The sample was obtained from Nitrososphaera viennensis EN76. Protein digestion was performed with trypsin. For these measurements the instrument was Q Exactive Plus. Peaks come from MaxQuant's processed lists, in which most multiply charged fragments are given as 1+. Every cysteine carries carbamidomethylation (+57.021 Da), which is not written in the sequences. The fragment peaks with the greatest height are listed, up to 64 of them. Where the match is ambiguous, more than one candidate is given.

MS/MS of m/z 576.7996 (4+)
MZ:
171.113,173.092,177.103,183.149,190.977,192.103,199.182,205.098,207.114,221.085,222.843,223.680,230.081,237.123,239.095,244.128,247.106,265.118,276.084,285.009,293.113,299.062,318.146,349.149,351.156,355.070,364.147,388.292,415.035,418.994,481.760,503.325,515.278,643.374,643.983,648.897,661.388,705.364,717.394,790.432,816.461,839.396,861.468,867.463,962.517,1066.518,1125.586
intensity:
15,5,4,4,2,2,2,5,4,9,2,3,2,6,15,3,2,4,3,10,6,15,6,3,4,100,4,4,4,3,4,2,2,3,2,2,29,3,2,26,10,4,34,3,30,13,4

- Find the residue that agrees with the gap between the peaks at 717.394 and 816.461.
  Difference 99.067, in line with valine (V) (residue mass 99.068).

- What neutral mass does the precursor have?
  It comes to 2303.169 Da, via (m/z − 1.00728) × 4.

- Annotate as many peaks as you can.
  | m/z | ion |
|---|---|
| 388.292 | y3 |
| 661.388 | y6 |
| 790.432 | y7 |
| 861.468 | y8 |
| 962.517 | y9 |
| 481.760 | y9(2+) |
| 1125.586 | y10 |
| 171.113 | b2 |
| 717.394 | b7 |
| 816.461 | b8 |
| 643.374 | y6-H2O |

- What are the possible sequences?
  LGVGFKDVYEAYTAEGTDKIK (confidence 99%)

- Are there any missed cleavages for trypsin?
  No cut occurred after K6 and K19, so the count is 2.